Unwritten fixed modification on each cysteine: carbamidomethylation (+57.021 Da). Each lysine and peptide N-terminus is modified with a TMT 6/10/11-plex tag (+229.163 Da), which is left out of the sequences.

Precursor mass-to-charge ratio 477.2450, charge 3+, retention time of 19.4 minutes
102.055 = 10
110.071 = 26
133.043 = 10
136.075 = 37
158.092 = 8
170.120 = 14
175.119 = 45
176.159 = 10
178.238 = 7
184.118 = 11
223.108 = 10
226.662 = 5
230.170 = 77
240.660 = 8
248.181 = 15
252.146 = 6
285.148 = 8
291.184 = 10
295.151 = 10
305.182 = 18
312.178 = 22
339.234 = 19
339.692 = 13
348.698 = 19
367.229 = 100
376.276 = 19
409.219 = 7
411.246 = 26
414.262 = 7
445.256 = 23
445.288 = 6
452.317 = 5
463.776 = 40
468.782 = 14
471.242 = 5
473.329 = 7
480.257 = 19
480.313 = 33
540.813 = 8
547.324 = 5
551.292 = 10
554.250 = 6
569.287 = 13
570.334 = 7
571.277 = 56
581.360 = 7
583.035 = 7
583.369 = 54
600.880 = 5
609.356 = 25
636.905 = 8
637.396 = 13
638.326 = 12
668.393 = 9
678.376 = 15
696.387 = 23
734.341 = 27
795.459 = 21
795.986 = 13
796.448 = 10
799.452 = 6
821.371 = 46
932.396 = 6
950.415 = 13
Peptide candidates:
1) HLESYCVHR: almost certain, 99%
Molecular formula: C59[13C]4H97N18[15N]O17S | Precursor error: -0.2 ppm | Intensity explained: 64% | Bonds covered: 8 of 8 | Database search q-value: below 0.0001 | From protein: NADH dehydrogenase [ubiquinone] 1 beta subcomplex subunit 9 (NDUFB9, A0ABI7YNV7)
Marked peaks: 367.229 is b1, 230.170 is tag ion, 571.277 is y4, 821.371 is y6, 175.119 is y1, 136.075 is imm. Y, 480.313 is b2, 734.341 is y5, 110.071 is imm. H, 411.246 is y3, 609.356 is b3, 696.387 is b4, 312.178 is y2, 348.698 is b4^2+, 339.234 is a1, 305.182 is b3^2+, 678.376 is b4-18, 339.692 is b4-18^2+, 950.415 is y7, 184.118 is b1^2+, 133.043 is imm. C(cam), 295.151 is y2-17, 102.055 is imm. E, 668.393 is a4, 240.660 is b2^2+, 158.092 is y1-17, 581.360 is a3, 554.250 is y4-17, 932.396 is y7-18, 452.317 is a2, 471.242 is precursor-18^3+

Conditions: organism=Felis catus. Recorded for this sample: material: kidney medulla. The protease here was trypsin. The spectra were recorded on Orbitrap Fusion Lumos.